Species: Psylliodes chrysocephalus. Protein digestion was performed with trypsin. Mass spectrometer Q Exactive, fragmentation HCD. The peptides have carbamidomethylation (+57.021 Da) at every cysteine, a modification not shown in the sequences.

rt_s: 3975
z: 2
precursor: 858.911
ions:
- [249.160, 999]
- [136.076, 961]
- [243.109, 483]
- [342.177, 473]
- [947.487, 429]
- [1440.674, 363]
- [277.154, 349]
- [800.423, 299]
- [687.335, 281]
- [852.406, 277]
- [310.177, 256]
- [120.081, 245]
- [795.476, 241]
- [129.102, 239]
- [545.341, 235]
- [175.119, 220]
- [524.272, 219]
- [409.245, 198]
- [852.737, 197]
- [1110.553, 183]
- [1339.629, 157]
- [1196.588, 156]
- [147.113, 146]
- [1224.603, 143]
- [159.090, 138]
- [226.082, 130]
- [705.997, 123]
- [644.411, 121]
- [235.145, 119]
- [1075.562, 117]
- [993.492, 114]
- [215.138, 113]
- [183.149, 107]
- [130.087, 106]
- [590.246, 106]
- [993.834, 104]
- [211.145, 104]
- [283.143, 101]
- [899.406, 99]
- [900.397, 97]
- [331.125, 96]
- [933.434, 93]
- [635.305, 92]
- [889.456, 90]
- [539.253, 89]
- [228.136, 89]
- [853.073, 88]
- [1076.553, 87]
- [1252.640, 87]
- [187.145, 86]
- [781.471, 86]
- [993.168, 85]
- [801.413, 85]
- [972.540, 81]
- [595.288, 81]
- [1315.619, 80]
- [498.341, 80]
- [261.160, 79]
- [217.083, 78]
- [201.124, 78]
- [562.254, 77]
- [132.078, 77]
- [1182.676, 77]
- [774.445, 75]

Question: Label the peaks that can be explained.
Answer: 147.113 -> y1 +K | 310.177 -> y2 +Y | 409.245 -> y3 +V | 524.272 -> y4 +D | 687.335 -> y5 +Y | 800.423 -> y6 +L | 947.487 -> y7 +F | 1110.553 -> y8 +Y | 1224.603 -> y9 +N | 1339.629 -> y10 +D | 1440.674 -> y11 +T | 277.154 -> b2 +LY | 129.102 -> y1-H2O | 130.087 -> y1-NH3 | 590.246 -> b5-NH3 | 249.160 -> a2 | 261.160 -> internal FL | 331.125 -> internal TDN | 539.253 -> internal FLYD | 120.081 -> Imm-F | 136.076 -> Imm-Y

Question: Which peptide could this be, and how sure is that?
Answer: LYTDNYFLYDVYK
Certainty: 99%
Probable second peptide in the scan: ESGLAHLCEFIEDCEHVSLAVR (3+, m/z 857.74): 175.119 -> y1 | 217.083 -> b2 | 545.341 -> y5 | 595.288 -> b6 | 644.411 -> y6 | 781.471 -> y7